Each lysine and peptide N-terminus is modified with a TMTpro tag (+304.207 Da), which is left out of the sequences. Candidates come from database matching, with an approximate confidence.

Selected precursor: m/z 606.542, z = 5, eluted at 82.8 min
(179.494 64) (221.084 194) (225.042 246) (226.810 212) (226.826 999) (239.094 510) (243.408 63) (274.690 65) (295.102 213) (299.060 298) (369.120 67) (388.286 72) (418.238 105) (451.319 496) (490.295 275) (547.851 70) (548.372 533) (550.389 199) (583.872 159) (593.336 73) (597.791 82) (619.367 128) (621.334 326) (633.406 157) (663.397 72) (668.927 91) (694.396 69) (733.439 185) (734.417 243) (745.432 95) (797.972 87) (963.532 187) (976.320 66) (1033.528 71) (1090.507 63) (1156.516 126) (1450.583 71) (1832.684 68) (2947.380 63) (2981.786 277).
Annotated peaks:
451.32 → y1 +K
548.37 → y2 +P
274.69 → y2^2
663.40 → y3 +D
583.87 → y5^2 +AK
633.41 → y6^2 +V
668.93 → y7^2 +A
733.44 → y8^2 +E
797.97 → y9^2 +E
490.30 → b2 +QG
621.33 → b3 +M
734.42 → b4 +I
1033.53 → b7-18
593.34 → a3
Ranking: {"QGMITESLAQAEEAVAKDPK": 0.99}
Modified residues: only the fixed ones | Explained intensity: 38% | Bonds covered: 11 of 19 | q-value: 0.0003 | Measured neutral mass: 3027.674 Da | Residues whose order the peaks leave open: Q1-G2, T5-A11, A16-K17

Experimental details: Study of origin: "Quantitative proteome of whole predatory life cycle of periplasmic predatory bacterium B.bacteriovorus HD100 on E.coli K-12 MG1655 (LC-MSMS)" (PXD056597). The sample was obtained from Bdellovibrio bacteriovorus HD100. Experimental condition: strain: HD100 and K-12 MG1655; material: cell pellet; genotype: wild type; medium: Ca/HEPES buffer. Cleavage enzyme: trypsin. Analysis was carried out on Orbitrap Fusion Lumos.